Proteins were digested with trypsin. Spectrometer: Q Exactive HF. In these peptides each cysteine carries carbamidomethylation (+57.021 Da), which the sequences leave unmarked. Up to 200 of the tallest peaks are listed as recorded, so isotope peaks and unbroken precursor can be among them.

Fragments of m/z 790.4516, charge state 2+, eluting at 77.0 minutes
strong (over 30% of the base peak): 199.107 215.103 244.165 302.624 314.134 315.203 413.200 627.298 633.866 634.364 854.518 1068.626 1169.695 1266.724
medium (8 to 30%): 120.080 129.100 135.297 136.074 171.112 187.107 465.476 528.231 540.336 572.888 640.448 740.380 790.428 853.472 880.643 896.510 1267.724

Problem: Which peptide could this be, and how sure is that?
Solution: VDVPTDVDVILVAPK (firm)

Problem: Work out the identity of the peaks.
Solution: y2 = 244.165, y3 = 315.203, y6 = 640.448, y10 = 1068.626, y12 = 1266.724, y12^2+ = 633.866, b2 = 215.103, b6 = 627.298, y1-H2O = 129.100, a2 = 187.107, VA internal = 171.112, PT internal = 199.107, PTD internal = 314.134, DVPT internal = 413.200, PTDVD internal = 528.231, y12^2+ iso1 = 634.364, y12 iso1 = 1267.724